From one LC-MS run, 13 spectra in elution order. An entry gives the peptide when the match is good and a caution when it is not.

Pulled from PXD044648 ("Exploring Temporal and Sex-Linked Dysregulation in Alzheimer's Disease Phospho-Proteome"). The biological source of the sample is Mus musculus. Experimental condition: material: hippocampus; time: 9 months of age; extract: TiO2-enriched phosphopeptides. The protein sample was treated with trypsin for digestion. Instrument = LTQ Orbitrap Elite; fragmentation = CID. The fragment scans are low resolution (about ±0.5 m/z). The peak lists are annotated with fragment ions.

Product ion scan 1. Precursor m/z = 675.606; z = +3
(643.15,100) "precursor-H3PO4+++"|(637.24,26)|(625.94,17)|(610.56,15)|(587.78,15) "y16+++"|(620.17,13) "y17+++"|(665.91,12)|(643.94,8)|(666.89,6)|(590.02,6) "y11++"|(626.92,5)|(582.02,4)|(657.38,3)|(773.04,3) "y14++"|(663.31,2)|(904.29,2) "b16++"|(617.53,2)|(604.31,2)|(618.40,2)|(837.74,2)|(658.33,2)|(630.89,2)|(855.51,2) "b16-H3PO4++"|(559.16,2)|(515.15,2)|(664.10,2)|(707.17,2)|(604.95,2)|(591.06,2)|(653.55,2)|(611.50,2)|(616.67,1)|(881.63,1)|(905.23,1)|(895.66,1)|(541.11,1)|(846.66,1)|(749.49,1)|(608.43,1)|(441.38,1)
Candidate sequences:
1) S[Phospho]PSEAKS[Phospho]PAEAKS[Phospho]PAEAK [more likely than not, 80%]
2) S[Phospho]PS[Phospho]EAKSPAEAKS[Phospho]PAEAK [less likely, 10%]
3) SPS[Phospho]EAKS[Phospho]PAEAKS[Phospho]PAEAK [less likely, 10%]
Same sequence; the site is what is uncertain.

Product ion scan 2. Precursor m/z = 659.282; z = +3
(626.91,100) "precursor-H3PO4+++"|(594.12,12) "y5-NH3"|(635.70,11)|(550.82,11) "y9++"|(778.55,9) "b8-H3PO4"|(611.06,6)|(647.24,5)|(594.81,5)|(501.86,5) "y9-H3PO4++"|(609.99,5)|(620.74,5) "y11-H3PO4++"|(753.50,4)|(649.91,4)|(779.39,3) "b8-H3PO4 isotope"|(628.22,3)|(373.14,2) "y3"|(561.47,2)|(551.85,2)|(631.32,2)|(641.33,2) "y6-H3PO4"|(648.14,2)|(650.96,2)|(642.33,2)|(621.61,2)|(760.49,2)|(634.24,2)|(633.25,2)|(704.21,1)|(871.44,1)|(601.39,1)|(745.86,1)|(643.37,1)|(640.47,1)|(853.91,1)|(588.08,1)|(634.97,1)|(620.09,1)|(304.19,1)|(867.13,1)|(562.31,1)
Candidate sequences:
1) RLPSSPAS[Phospho]PS[Phospho]PKGT[Phospho]PEK [about even, 40%]
2) RLPSS[Phospho]PASPS[Phospho]PKGT[Phospho]PEK [less likely, 35%]
3) RLPS[Phospho]SPASPS[Phospho]PKGT[Phospho]PEK [less likely, 10%]
Same sequence; the site is what is uncertain.

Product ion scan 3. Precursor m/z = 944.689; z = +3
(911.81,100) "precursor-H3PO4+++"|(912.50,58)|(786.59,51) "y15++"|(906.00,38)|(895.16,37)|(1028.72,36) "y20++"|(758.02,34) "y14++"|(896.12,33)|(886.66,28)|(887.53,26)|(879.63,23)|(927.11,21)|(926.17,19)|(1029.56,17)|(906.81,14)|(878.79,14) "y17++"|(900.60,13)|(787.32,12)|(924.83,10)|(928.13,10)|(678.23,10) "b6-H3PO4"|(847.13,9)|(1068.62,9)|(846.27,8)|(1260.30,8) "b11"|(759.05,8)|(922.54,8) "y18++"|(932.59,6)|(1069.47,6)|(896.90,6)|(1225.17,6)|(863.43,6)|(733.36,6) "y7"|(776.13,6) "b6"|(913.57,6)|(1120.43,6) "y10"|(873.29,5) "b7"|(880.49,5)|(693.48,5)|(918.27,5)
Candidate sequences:
1) NS[Phospho]T[Phospho]PSEPDSGQGPPAEEEEGEEEAAK as its M+1 isotope [about even, 50%]
2) NST[Phospho]PS[Phospho]EPDSGQGPPAEEEEGEEEAAK as its M+1 isotope [less likely, 20%]
3) NS[Phospho]TPS[Phospho]EPDSGQGPPAEEEEGEEEAAK as its M+1 isotope [less likely, 10%]
Same sequence; the site is what is uncertain.

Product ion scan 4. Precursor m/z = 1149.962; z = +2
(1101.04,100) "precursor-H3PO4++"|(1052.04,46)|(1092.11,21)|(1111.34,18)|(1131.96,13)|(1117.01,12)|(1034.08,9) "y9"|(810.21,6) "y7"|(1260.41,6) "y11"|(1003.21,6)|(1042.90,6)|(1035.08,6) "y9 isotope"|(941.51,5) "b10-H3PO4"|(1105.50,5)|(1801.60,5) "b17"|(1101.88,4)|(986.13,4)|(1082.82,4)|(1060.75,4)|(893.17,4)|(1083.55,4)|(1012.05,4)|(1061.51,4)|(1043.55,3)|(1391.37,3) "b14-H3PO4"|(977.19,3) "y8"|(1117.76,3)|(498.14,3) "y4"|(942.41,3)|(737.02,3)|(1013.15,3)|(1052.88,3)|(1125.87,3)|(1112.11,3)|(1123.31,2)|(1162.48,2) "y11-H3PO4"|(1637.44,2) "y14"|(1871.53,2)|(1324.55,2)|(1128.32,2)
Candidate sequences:
1) TESVTSGPLS[Phospho]PEGS[Phospho]PSKS[Phospho]PSK [about even, 45%]
2) TESVTSGPLS[Phospho]PEGS[Phospho]PSKSPS[Phospho]K [less likely, 15%]
3) TESVT[Phospho]SGPLSPEGS[Phospho]PSKS[Phospho]PSK [less likely, 5%]
4) TESVTS[Phospho]GPLSPEGS[Phospho]PSKS[Phospho]PSK [less likely, 5%]
Same sequence; the site is what is uncertain.

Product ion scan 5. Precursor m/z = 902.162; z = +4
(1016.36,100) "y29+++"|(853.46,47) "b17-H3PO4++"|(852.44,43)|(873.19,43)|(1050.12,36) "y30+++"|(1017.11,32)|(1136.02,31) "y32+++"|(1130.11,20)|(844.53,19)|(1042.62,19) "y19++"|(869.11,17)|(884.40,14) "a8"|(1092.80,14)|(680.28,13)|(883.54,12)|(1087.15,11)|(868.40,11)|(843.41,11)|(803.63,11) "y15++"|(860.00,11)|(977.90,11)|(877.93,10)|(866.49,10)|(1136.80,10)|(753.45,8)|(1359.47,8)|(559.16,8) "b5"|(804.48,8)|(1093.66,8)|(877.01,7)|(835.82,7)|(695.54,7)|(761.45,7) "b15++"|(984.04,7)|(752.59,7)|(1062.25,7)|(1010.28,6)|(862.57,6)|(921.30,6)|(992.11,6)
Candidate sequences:
1) AQEETPQQPEAAAAVTT[Phospho]PVTPAGHSHPETNSNEK as its M+1 isotope [less likely, 30%]
2) AQEETPQQPEAAAAVTTPVT[Phospho]PAGHSHPETNSNEK as its M+1 isotope [less likely, 20%]
3) AQEETPQQPEAAAAVTTPVTPAGHSHPETNS[Phospho]NEK as its M+1 isotope [less likely, 10%]
4) AQEETPQQPEAAAAVTTPVTPAGHS[Phospho]HPETNSNEK as its M+1 isotope [less likely, 5%]
Same sequence; the site is what is uncertain.

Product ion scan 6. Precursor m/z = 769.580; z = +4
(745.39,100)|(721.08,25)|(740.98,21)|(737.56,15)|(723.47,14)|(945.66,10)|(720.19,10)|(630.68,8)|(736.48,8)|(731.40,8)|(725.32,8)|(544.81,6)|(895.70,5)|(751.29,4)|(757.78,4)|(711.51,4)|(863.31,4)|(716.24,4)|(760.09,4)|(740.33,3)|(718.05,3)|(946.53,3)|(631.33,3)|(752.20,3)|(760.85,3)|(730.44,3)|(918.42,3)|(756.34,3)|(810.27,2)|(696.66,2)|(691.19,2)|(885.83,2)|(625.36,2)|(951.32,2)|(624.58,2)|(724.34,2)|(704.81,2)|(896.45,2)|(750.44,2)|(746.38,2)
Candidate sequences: no reliable match

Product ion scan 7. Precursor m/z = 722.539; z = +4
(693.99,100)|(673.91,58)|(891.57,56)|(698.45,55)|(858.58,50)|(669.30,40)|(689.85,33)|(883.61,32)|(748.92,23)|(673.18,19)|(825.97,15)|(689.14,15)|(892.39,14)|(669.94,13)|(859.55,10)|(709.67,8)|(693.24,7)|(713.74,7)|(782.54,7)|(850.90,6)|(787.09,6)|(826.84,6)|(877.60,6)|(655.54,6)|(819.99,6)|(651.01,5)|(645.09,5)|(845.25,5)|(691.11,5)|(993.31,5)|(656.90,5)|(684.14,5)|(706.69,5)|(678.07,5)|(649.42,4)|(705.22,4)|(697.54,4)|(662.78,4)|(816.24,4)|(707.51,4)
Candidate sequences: not identified

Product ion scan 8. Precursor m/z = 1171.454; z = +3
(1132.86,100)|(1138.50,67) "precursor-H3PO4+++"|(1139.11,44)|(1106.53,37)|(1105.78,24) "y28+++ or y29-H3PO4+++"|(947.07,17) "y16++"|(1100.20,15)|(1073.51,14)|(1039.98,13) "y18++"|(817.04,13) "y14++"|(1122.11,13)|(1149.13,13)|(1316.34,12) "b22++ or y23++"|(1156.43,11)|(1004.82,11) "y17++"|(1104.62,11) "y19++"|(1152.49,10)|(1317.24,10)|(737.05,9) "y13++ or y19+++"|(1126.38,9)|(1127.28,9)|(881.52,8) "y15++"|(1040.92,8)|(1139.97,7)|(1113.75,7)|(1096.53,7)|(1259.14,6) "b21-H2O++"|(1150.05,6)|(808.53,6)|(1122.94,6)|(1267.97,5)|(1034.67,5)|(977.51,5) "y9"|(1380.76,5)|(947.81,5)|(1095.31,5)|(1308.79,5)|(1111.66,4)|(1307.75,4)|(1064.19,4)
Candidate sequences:
1) VPT[Phospho]EEEDGSS[Phospho]LEADMEC[Carbamidomethyl]PNQRPTESSDVDK as its M+1 isotope [less likely, 35%]
2) VPTEEEDGS[Phospho]S[Phospho]LEADMEC[Carbamidomethyl]PNQRPTESSDVDK as its M+1 isotope [less likely, 35%]
3) VPT[Phospho]EEEDGS[Phospho]SLEADMEC[Carbamidomethyl]PNQRPTESSDVDK as its M+1 isotope [less likely, 15%]
Same sequence; the site is what is uncertain.

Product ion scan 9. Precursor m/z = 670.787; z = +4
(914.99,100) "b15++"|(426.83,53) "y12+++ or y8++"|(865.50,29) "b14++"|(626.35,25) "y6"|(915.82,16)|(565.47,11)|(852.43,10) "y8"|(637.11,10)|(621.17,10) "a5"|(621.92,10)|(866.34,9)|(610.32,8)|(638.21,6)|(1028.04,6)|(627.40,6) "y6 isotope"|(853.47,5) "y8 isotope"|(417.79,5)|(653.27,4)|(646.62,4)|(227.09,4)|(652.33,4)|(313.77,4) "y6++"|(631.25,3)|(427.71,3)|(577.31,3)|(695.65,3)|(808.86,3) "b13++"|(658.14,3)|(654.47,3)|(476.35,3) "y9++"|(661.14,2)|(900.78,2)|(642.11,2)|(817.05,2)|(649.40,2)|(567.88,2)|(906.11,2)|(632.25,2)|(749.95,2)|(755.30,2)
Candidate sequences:
1) KGS[Phospho]S[Phospho]EES[Phospho]VDEDRGLVPEPLPTAK [more likely than not, 80%]

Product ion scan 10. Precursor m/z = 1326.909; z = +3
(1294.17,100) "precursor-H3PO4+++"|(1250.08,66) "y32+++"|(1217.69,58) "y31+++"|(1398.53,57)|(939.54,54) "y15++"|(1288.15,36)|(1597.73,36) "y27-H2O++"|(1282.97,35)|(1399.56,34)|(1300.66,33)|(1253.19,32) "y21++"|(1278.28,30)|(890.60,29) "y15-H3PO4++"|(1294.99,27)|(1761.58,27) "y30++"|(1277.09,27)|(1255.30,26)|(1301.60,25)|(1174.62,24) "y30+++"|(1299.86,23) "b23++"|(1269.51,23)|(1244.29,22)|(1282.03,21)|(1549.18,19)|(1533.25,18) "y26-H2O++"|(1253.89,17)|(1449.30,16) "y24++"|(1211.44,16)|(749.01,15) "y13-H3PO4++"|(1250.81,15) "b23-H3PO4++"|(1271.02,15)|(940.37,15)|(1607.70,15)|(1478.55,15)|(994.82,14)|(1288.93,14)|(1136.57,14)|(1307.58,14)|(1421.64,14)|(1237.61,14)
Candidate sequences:
1) ETPEPLVEEGPQS[Phospho]PEGESQPWLTDDADQRS[Phospho]PLQR as its M+1 isotope [less likely, 15%]
2) ETPEPLVEEGPQS[Phospho]PEGESQ[Deamidated]PWLTDDADQRS[Phospho]PLQR [less likely, 10%]
3) ETPEPLVEEGPQS[Phospho]PEGESQPWLTDDADQRS[Phospho]PLQ[Deamidated]R [less likely, 10%]
4) ETPEPLVEEGPQS[Phospho]PEGESQPWLTDDADQ[Deamidated]RS[Phospho]PLQR [less likely, 10%]
A deamidated peptide is hard to tell from a heavier isotope of the unmodified one.

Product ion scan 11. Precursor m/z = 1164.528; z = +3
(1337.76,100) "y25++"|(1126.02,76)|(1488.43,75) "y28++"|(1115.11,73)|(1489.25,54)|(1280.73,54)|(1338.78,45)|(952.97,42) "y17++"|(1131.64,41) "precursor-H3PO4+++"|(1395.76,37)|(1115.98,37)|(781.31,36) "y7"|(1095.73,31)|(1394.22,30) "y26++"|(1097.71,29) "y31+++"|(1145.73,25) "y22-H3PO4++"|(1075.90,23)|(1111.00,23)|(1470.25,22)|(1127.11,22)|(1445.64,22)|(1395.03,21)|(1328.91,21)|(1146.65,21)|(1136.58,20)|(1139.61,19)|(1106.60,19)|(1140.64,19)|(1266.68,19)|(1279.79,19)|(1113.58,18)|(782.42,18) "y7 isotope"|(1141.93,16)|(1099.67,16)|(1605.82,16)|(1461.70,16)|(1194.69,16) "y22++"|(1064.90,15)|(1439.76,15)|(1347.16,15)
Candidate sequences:
1) TVTDVSTIDGNAAELVS[Phospho]GRPLSDTTEPSS[Phospho]PEGK as its M+1 isotope [about even, 40%]
2) TVTDVSTIDGNAAELVSGRPLS[Phospho]DTTEPSS[Phospho]PEGK as its M+1 isotope [less likely, 20%]
3) TVTDVSTIDGNAAELVS[Phospho]GRPLSDTTEPS[Phospho]SPEGK as its M+1 isotope [less likely, 10%]
4) TVTDVSTIDGNAAELVSGRPLSDT[Phospho]TEPSS[Phospho]PEGK as its M+1 isotope [less likely, 10%]
Same sequence; the site is what is uncertain.

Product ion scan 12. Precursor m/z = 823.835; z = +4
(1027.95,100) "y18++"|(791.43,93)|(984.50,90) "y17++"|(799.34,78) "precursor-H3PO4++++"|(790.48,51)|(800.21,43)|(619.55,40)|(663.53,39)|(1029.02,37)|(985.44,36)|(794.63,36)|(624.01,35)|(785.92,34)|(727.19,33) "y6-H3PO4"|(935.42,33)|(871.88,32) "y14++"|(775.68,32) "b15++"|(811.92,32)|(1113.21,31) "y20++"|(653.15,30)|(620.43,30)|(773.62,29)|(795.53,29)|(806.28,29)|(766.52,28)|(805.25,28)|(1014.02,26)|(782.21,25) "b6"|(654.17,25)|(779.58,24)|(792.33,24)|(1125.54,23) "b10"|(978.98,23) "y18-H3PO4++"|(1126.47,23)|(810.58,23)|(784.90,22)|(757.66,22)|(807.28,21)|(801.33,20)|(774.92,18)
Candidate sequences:
1) QVVEYYASQGISPGAPRPST[Phospho]PAMT[Phospho]PS[Phospho]PS[Phospho]P [less likely, 15%]
2) QVVEYYASQGISPGAPRPS[Phospho]TPAMT[Phospho]PS[Phospho]PS[Phospho]P [less likely, 15%]
3) QVVEYYASQGISPGAPRPS[Phospho]T[Phospho]PAMTPS[Phospho]PS[Phospho]P [less likely, 10%]
4) QVVEYYASQGIS[Phospho]PGAPRPSTPAMT[Phospho]PS[Phospho]PS[Phospho]P [less likely, 10%]
Same sequence; the site is what is uncertain.

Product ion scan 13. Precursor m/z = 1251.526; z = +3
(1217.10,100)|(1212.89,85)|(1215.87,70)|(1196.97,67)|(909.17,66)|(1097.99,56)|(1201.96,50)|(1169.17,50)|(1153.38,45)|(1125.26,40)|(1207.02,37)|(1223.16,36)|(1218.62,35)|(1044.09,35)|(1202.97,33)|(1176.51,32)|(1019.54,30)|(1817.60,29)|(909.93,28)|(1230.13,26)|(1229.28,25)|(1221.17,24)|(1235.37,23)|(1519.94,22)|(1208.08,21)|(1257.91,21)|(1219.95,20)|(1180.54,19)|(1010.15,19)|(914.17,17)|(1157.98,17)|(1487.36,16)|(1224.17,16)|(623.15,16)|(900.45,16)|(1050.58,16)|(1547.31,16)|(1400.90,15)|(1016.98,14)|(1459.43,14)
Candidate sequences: no confident match